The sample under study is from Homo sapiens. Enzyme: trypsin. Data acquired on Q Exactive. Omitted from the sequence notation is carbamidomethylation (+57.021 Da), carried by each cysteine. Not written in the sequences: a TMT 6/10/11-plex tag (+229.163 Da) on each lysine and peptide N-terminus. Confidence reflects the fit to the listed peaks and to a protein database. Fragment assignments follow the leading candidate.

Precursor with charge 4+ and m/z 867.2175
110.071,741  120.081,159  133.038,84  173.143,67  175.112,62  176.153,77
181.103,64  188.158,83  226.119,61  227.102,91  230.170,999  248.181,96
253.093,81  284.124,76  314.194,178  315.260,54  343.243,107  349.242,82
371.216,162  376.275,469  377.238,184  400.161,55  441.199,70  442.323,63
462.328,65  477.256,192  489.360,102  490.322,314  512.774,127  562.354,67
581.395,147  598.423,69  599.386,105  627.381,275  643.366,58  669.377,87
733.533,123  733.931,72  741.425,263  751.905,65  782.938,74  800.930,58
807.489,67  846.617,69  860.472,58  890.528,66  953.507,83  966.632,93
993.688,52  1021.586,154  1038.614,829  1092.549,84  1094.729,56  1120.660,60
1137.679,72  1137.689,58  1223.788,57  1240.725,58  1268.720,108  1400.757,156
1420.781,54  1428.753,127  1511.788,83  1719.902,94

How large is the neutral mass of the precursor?
That works out to 3464.841 Da: (m/z − 1.00728) × 4.

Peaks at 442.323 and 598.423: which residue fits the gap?
Here the gap is 156.100, a match for arginine (R) with its residue mass of 156.101.

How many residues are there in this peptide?
23 residues in total.

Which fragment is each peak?
mz,ion
376.275,y_1+
733.533,y_2+
846.617,y_3+
993.688,y_4+
1094.729,y_5+
1223.788,y_6+
733.931,y_8++
442.323,b_2+
598.423,b_3+
1038.614,b_7+
1137.679,b_8+
1268.720,b_9+
1428.753,b_10+
800.930,b_12++
782.938,y_9-NH3++
581.395,b_3-NH3+
807.489,b_5-NH3+
1021.586,b_7-NH3+
1120.660,b_8-NH3+
1511.788,b_11-H2O+
315.260,a_1+
1240.725,a_9+
1400.757,a_10+
227.102,int. PE
253.093,int. HD
400.161,int. FHD
441.199,int. PEVD
110.071,H immonium
120.081,F immonium
230.170,cleaved tag

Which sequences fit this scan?
LVRPEVDVMCTAFHDNEETFLKK - 0.99

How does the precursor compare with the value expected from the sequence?
Calculated m/z: 867.2174; error: +0.1 ppm.

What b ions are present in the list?
b2, b3, b7, b8, b9, b10 and b12.